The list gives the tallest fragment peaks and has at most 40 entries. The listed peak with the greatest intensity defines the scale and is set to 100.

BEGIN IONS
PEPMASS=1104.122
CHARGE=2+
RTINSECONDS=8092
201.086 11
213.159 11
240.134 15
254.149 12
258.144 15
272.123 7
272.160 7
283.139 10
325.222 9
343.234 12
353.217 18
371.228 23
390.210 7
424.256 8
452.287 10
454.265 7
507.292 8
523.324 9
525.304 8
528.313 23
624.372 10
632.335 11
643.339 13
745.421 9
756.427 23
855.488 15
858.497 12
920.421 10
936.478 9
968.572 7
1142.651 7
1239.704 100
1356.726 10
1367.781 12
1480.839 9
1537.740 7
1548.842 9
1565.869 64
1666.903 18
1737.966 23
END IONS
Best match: VGTLVATPLNC(cam)LLVLDNGPIK (high)
Monoisotopic mass: 2206.2395 Da; Matched intensity: 55%; Source protein: ABC transporter, periplasmic substrate-binding protein (SPO0050, Q5LWK7); Position in protein: 131-151; Species: Ruegeria pomeroyi
Fragment assignments: 528.31 is y5 | 643.34 is y6 | 756.43 is y7 | 855.49 is y8 | 968.57 is y9 | 1565.87 is y14 | 1666.90 is y15 | 1737.97 is y16 | 258.14 is b3 | 371.23 is b4 | 1548.84 is y14-NH3 | 240.13 is b3-H2O | 353.22 is b4-H2O | 452.29 is b5-H2O | 523.32 is b6-H2O | 624.37 is b7-H2O | 343.23 is a4 | 213.16 is int. LV | 254.15 is int. GTL-H2O | 272.16 is int. GTL

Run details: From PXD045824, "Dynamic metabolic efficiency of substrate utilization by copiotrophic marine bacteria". Species listed for the study: Alteromonas macleodii and Ruegeria pomeroyi DSS-3. Experimental condition: strain: DSS-3; material: cells; medium: acetate. Digested with trypsin. Analysis was carried out on Orbitrap Fusion.